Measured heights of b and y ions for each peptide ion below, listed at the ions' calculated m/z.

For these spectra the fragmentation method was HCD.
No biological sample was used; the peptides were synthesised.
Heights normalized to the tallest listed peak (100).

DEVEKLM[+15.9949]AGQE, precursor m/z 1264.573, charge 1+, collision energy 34
(245.077 57) (b2),
(276.119 3) (y2),
(333.140 5) (y3),
(344.145 55) (b3),
(404.178 10) (y4),
(473.188 56) (b4),
(551.213 5) (y5),
(601.283 21) (b5),
(664.297 10) (y6),
(714.367 100) (b6),
(792.392 20) (y7),
(861.402 30) (b7),
(921.435 9) (y8),
(932.439 16) (b8),
(989.461 4) (b9),
(1020.503 4) (y9),
(1117.519 6) (b10),
(1149.546 2) (y10)

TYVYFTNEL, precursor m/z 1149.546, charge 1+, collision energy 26
(265.118 50) (b2),
(364.187 100) (b3),
(375.187 24) (y3),
(476.235 33) (y4),
(527.250 62) (b4),
(623.304 63) (y5),
(674.318 32) (b5),
(775.366 22) (b6),
(786.367 38) (y6),
(889.409 13) (b7),
(1018.452 90) (b8)

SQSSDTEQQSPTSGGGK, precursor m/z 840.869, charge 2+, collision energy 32
(147.113 4) (y1),
(204.134 7) (y2),
(216.098 75) (b2),
(261.156 11) (y3),
(303.130 18) (b3),
(318.177 28) (y4),
(390.162 2) (b4),
(405.209 27) (y5),
(505.189 7) (b5),
(506.257 7) (y6),
(603.310 100) (y7),
(606.237 4) (b6),
(690.342 78) (y8),
(733.324 2) (y15++),
(735.279 6) (b7),
(818.400 25) (y9),
(863.338 8) (b8),
(946.459 27) (y10),
(991.396 4) (b9),
(1075.501 22) (y11),
(1078.428 4) (b10),
(1176.549 23) (y12),
(1291.576 15) (y13),
(1378.608 18) (y14),
(1465.640 33) (y15)

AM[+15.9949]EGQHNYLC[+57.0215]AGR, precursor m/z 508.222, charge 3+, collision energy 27
(175.119 8) (y1),
(219.080 15) (b2),
(232.140 8) (y2),
(303.178 13) (y3),
(335.634 5) (b6++),
(348.122 5) (b3),
(392.656 5) (b7++),
(463.208 80) (y4),
(474.187 10) (b8++),
(495.732 27) (y8++),
(576.292 39) (y5),
(588.272 44) (y10++),
(652.794 100) (y11++),
(726.311 21) (y12++),
(739.356 24) (y6),
(853.398 17) (y7),
(947.368 6) (b8),
(990.457 7) (y8)

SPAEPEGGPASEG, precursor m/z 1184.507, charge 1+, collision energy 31
(185.092 5) (b2),
(256.129 16) (b3),
(385.172 34) (b4),
(460.204 28) (y5),
(517.225 12) (y6),
(574.247 6) (y7),
(611.267 12) (b6),
(668.289 6) (b7),
(725.310 32) (b8),
(800.342 100) (y9),
(893.400 9) (b10),
(929.385 6) (y10)

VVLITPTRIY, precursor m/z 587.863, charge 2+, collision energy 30
(182.081 1) (y1),
(199.144 74) (b2),
(312.228 55) (b3),
(325.187 6) (y5++),
(375.711 10) (y6++),
(425.312 7) (b4),
(451.266 2) (y3),
(526.360 3) (b5),
(552.314 3) (y4),
(649.367 73) (y5),
(750.414 100) (y6),
(863.499 54) (y7),
(976.583 58) (y8),
(1075.651 2) (y9)

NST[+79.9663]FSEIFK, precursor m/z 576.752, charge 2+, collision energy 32
(147.113 38) (y1),
(202.082 30) (b2),
(294.181 63) (y2),
(383.096 17) (b3),
(407.265 25) (y3),
(536.308 17) (y4),
(623.340 96) (y5),
(770.408 100) (y6)

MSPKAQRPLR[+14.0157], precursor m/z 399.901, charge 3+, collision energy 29
(189.135 7) (y1),
(219.080 6) (b2),
(342.219 2) (y5++),
(377.738 19) (y6++),
(399.271 4) (y3),
(441.785 25) (y7++),
(490.312 100) (y8++),
(533.828 49) (y9++)

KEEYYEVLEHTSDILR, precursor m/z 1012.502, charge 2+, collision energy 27
(175.119 29) (y1),
(258.145 12) (b2),
(387.187 18) (b3),
(401.287 40) (y3),
(550.251 18) (b4),
(603.346 10) (y5),
(704.394 32) (y6),
(713.314 23) (b5),
(841.453 88) (y7),
(842.357 20) (b6),
(883.933 46) (y14++),
(941.425 42) (b7),
(948.455 32) (y15++),
(970.495 100) (y8),
(1054.509 38) (b8),
(1083.579 89) (y9),
(1182.648 60) (y10),
(1183.552 36) (b9),
(1311.690 48) (y11),
(1320.611 13) (b10),
(1474.754 40) (y12),
(1623.717 20) (b13),
(1637.817 32) (y13),
(1766.859 10) (y14)

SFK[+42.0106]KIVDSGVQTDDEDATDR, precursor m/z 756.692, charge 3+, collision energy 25
(175.119 7) (y1),
(235.108 6) (b2),
(290.146 2) (y2),
(391.194 9) (y3),
(405.213 12) (b3),
(430.747 2) (b7++),
(462.231 16) (y4),
(502.774 15) (b9++),
(519.205 9) (y9++),
(533.308 2) (b4),
(552.308 24) (b10++),
(577.258 22) (y5),
(583.234 36) (y10++),
(616.338 28) (b11++),
(646.392 13) (b5),
(666.862 15) (b12++),
(706.300 20) (y6),
(724.375 9) (b13++),
(745.461 25) (b6),
(821.327 33) (y7),
(860.488 13) (b7),
(932.432 6) (y17++),
(936.354 57) (y8),
(947.520 3) (b8),
(1004.541 41) (b9),
(1017.485 12) (y18++),
(1037.402 100) (y9),
(1103.609 41) (b10),
(1165.460 37) (y10),
(1231.668 10) (b11)

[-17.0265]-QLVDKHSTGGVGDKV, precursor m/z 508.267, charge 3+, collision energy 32
(118.086 25) (y1),
(225.123 12) (b2),
(246.181 36) (y2),
(259.153 2) (y5++),
(324.192 17) (b3),
(352.690 38) (b6++),
(361.208 6) (y3),
(366.698 4) (y8++),
(396.206 27) (b7++),
(410.214 2) (y9++),
(418.230 38) (y4),
(439.219 8) (b4),
(446.730 8) (b8++),
(475.241 78) (b9++),
(478.743 20) (y10++),
(503.751 17) (b10++),
(517.298 9) (y5),
(542.791 21) (y11++),
(553.285 15) (b11++),
(574.320 16) (y6),
(581.796 7) (b12++),
(600.304 50) (y12++),
(631.341 52) (y7),
(639.310 100) (b13++),
(649.839 19) (y13++),
(703.357 24) (b14++),
(704.373 15) (b6),
(732.389 20) (y8),
(791.405 8) (b7),
(819.421 17) (y9),
(892.452 3) (b8),
(949.474 3) (b9),
(956.480 6) (y10),
(1006.495 8) (b10),
(1105.564 4) (b11),
(1162.585 3) (b12),
(1277.612 4) (b13)

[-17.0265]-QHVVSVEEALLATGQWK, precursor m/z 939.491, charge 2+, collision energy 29
(147.113 4) (y1),
(249.098 66) (b2),
(333.192 10) (y2),
(348.167 100) (b3),
(447.235 54) (b4),
(461.251 3) (y3),
(518.272 15) (y4),
(534.267 20) (b5),
(619.320 22) (y5),
(633.336 4) (b6),
(690.357 31) (y6),
(762.378 12) (b7),
(803.441 23) (y7),
(891.421 12) (b8),
(916.525 17) (y8),
(962.458 21) (b9),
(987.562 16) (y9),
(1075.542 14) (b10),
(1116.605 18) (y10),
(1188.626 5) (b11),
(1245.647 42) (y11),
(1259.663 3) (b12),
(1344.716 19) (y12),
(1431.748 51) (y13),
(1530.816 21) (y14),
(1629.885 3) (y15)

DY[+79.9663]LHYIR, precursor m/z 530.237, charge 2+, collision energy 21
(175.119 35) (y1),
(288.203 36) (y2),
(294.666 3) (y4++),
(351.208 16) (y5++),
(359.064 69) (b2),
(451.266 100) (y3),
(472.148 33) (b3),
(472.723 53) (y6++),
(588.325 63) (y4),
(609.207 66) (b4),
(701.409 45) (y5),
(772.270 22) (b5),
(885.354 32) (b6)